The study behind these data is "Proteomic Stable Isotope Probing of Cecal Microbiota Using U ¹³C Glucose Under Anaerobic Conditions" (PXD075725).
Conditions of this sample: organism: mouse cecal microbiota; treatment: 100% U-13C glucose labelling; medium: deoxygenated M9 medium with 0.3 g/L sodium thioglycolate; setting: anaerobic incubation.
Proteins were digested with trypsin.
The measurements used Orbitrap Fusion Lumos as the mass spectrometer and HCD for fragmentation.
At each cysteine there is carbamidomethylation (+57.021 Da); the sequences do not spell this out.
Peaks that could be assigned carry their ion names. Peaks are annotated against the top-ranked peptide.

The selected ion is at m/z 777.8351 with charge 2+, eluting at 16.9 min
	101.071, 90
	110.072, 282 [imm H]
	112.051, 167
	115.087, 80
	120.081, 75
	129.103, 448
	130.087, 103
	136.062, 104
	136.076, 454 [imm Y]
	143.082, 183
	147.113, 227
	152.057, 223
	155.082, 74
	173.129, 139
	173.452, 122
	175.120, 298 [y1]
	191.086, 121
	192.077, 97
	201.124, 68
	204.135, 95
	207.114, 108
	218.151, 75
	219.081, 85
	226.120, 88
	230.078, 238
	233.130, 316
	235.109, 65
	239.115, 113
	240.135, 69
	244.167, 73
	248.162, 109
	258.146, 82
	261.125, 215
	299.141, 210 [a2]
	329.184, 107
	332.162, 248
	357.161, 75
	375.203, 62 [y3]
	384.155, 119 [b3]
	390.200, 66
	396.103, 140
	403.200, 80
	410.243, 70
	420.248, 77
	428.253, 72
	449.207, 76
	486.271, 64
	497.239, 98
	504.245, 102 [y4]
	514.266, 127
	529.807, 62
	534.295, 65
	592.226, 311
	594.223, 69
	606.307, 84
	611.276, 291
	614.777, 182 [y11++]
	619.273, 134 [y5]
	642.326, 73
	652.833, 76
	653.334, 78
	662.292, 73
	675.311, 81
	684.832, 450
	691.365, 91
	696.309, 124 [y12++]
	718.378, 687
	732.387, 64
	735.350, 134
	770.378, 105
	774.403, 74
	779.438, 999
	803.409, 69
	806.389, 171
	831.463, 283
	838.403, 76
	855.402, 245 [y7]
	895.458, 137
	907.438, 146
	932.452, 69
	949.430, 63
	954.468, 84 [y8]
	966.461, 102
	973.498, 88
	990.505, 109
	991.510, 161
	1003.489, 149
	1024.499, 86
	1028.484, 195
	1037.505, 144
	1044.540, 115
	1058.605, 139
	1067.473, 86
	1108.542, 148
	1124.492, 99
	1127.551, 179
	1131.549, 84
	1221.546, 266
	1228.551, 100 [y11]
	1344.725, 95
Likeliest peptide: YYGGCVHVDEAER (99%)
Molecular formula: C66H95N19O23S | Calculated monoisotopic mass: 1553.6569 Da | Precursor error: -0.8 ppm | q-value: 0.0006 | Order not fixed by the main ion series: G4-C5, H7-V8, A11-E12
Likely co-fragmented peptide: ATVGVVGNSEHSLER [z=2] - b4 (329.184), b5 (428.253), y9 (1028.484), y10 (1127.551)